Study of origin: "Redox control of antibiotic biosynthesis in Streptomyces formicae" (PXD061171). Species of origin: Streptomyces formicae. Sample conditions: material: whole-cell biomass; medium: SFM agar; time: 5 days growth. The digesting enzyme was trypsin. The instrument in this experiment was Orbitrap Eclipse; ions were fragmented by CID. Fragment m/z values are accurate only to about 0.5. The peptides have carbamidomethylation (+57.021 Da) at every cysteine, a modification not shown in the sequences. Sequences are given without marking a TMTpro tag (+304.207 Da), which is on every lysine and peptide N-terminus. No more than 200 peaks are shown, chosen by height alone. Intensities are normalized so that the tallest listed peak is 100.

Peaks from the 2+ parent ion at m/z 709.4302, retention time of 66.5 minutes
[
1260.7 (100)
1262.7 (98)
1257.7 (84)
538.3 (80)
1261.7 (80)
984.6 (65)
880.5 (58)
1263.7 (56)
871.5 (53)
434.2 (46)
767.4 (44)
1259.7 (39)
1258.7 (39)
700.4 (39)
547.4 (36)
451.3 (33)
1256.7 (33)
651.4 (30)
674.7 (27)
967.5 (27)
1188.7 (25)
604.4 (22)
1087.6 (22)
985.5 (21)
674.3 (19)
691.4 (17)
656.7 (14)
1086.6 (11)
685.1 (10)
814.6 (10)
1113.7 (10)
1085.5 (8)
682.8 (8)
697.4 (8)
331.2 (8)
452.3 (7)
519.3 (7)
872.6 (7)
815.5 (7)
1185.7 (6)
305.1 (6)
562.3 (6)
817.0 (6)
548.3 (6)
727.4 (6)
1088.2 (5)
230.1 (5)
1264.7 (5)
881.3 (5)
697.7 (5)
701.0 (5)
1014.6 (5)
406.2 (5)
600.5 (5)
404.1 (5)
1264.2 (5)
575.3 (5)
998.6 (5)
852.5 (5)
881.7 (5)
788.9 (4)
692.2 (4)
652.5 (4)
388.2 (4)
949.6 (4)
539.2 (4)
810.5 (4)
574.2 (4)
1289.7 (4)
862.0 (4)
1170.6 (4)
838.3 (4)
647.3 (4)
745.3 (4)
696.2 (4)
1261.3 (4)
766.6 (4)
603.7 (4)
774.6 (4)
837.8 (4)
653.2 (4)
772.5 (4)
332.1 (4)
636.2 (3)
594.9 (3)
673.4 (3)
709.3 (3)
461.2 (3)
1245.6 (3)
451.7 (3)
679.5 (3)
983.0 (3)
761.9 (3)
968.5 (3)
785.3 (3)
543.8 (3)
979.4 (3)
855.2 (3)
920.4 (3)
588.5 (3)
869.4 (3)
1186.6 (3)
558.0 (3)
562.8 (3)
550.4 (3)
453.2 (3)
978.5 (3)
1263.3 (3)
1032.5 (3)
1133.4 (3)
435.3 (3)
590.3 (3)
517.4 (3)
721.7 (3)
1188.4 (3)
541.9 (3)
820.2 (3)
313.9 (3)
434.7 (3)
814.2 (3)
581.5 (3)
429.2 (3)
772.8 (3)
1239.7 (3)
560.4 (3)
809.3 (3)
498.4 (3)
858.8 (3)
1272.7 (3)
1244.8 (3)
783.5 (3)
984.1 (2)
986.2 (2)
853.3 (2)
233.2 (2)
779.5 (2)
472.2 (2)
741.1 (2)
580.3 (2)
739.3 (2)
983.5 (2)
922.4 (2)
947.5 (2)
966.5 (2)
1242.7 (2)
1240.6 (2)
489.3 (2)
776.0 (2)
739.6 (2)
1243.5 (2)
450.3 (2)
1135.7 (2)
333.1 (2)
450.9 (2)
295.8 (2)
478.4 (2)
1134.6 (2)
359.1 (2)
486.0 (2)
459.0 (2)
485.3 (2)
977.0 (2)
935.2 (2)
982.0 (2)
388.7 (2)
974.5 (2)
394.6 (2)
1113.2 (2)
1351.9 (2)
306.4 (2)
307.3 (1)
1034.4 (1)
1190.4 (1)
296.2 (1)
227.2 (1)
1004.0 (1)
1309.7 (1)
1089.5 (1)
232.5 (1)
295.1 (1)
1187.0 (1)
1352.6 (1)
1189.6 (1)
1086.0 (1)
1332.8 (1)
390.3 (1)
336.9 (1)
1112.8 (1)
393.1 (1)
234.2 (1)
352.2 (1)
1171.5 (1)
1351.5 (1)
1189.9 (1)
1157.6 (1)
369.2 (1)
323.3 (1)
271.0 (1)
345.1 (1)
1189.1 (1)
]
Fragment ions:
ion	m/z
y_1 +K	451.3
y_2 +S	538.3
y_3 +I	651.4
y_4 +Y	814.6
y_5 +G	871.5
y_6 +L	984.6
b_1 +E	434.2
b_2 +L	547.4
b_3 +G	604.4
b_4 +Y	767.4
b_5 +I	880.5
b_6 +S	967.5
y_6-H2O	966.5
b_6-H2O	949.6
a_1	406.2
a_2	519.3
parent-H2O^2	700.4
y_2 isotope	539.2
b_2 isotope	548.3
y_3 isotope	652.5
y_5 isotope	872.6
b_5 isotope	881.3
b_6 isotope	968.5
y_6 isotope	985.5
Best candidate: ELGYISK (prob. 99%)
Modifications: only the fixed ones; Chemical formula: C53[13C]14H110N10[15N]4O18; Bonds covered: 6 of 6; Protein: Enoyl-CoA hydratase (KY5_6275, A0A291QIL3); Location: 249-255; Observed mass: 1416.846 Da